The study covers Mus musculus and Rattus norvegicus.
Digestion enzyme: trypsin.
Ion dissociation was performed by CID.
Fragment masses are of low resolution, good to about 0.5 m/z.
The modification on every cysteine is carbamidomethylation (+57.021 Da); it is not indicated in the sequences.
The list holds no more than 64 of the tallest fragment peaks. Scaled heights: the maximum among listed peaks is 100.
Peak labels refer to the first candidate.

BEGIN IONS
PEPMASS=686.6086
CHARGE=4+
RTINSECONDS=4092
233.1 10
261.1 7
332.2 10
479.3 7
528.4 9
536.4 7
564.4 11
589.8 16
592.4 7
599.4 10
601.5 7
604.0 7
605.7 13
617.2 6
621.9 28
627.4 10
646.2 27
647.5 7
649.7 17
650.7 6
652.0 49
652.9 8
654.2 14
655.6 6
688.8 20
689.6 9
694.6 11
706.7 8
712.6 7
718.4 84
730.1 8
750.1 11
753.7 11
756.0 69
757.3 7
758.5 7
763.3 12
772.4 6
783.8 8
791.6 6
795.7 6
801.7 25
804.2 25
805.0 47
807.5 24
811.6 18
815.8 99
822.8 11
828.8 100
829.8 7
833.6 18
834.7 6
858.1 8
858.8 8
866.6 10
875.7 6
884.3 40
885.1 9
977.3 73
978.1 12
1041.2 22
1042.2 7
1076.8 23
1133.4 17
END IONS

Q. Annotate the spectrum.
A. 233.1 is a2; 261.1 is b2; 332.2 is b3; 479.3 is b4; 536.4 is y14+++; 564.4 is a5; 589.8 is y15+++; 592.4 is b5; 627.4 is y5; 652.0 is y16+++; 654.2 is y11++; 694.6 is y17+++; 718.4 is y18+++; 753.7 is y13++; 756.0 is y19+++; 791.6 is b7; 804.2 is y14++; 805.0 is y20+++; 828.8 is y21+++; 884.3 is y15++; 977.3 is y16++ or b8; 1041.2 is y17++; 1076.8 is y18++; 1133.4 is y19++

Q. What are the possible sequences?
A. FLAM(+15.99)LAQWCTQAHSLTLQNLKPR (confident, 99%)

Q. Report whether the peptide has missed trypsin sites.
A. No missed cleavages.

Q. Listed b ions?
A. b2, b3, b4, b5 and b7.